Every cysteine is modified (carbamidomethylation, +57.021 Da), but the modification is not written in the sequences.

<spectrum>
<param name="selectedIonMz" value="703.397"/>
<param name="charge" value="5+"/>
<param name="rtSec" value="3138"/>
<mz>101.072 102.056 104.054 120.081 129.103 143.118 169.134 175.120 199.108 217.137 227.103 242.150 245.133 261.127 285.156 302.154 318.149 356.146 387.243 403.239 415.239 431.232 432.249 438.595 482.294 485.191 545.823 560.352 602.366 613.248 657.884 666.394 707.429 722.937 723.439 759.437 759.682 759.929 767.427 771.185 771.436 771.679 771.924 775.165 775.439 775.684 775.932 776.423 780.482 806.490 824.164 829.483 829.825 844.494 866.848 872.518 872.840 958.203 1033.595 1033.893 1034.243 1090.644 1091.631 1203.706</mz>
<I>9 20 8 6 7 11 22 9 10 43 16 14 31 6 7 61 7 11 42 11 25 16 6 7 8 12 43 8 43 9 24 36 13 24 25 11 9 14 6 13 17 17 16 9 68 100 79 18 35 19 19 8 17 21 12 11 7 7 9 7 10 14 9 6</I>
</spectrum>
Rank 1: IMGIPEEEQM(+15.99)GLLRVISGVLQLGNIVFKKER
Estimated probability: 0.80
Competing matches: IM(+15.99)GIPEEEQMGLLRVISGVLQLGNIVFKKER (0.15)
Fragment assignments (best match):
y1	175.120
y4	560.352
y5	707.429
y6	806.490
y9	1090.644
y9++	545.823
y10++	602.366
y11++	666.394
y12++	722.937
y12+++	482.294
y15++	844.494
y21+++	780.482
y25+++	958.203
b2	245.133
b3	302.154
b4	415.239
y11-NH3++	657.884
a2	217.137
a4	387.243
int. PE-CO	199.108
int. PE	227.103
int. LQ	242.150
int. LGN	285.156
int. M(+15.99)GL	318.149
int. PEE	356.146
int. M(+15.99)GLL	431.232
int. PEEE	485.191
int. PEEEQ	613.248
imm Q	101.072
imm E	102.056
imm M	104.054
imm F	120.081
y12++ M+1	723.439

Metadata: The sample material stems from Homo sapiens. The protein sample was treated with trypsin for digestion. MS2 fragmentation method: HCD.